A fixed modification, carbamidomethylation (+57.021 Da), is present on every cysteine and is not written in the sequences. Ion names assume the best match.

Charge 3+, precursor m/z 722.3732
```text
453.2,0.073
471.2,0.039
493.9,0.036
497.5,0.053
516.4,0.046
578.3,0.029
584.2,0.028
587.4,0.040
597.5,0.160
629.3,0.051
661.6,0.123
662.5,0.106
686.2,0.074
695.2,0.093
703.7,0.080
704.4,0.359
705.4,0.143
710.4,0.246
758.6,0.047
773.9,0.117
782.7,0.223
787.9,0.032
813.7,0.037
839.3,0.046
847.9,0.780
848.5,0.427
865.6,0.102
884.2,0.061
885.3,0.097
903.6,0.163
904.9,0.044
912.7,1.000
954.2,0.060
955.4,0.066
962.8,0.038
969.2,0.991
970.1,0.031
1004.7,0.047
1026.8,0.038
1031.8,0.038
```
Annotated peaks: 865.6 -> y7 | 497.5 -> y8++ | 597.5 -> y10++ | 661.6 -> y11++ | 782.7 -> y13++ | 847.9 -> y14++ | 912.7 -> y15++ | 969.2 -> y16++ | 1026.8 -> y17++ | 471.2 -> b4 | 903.6 -> y15-H2O++ | 453.2 -> b4-H2O | 584.2 -> b5-H2O | 955.4 -> b8-NH3 | 773.9 -> y13-H2O++ or y13-NH3++
Match: [+42.0106]-ADLEMQIESLKEELAYLK - leaning, 80%; none of these - doubtful, 20%

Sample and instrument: The biological material was derived from Arabidopsis thaliana. Protease: trypsin. Acquired on LTQ Orbitrap Velos. Fragments were measured at unit resolution, so match them within 0.5 m/z.